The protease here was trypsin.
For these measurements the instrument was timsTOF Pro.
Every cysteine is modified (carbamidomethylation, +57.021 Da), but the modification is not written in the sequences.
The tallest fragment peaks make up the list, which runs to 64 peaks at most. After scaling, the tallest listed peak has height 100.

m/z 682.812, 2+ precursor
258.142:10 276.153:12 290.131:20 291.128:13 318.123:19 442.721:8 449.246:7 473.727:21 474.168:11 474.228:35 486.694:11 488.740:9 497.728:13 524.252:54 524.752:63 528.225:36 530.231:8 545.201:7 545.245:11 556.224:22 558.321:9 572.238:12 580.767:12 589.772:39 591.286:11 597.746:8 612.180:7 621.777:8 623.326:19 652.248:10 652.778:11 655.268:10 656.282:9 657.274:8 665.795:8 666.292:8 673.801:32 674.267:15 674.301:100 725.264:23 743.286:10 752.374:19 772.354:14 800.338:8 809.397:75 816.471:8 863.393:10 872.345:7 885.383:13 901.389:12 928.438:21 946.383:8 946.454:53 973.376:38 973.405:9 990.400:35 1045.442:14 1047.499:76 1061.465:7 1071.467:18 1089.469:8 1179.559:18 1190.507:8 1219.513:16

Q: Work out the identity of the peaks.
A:
* 258.14 = y2-H2O+
* 276.15 = y2+
* 290.13 = a2+
* 318.12 = b2+
* 473.73 = y8++
* 486.69 = b8-H2O++
* 524.25 = y9++
* 524.75 = y9++ 13C
* 545.25 = b9++
* 556.22 = b4+
* 580.77 = y10-H2O++
* 589.77 = y10++
* 623.33 = y5+
* 673.80 = parent-H2O++
* 674.30 = parent-NH3++
* 752.37 = y6+
* 809.40 = y7+
* 928.44 = y8-H2O+
* 946.45 = y8+
* 990.40 = b8+
* 1047.50 = y9+
* 1071.47 = b9-H2O+
* 1089.47 = b9+

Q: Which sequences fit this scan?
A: WMTHGEFTVEK
Certainty: almost certain

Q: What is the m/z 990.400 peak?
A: m/z 990.400 = b8+; the first 8 residues (WMTHGEFT), charge 1+.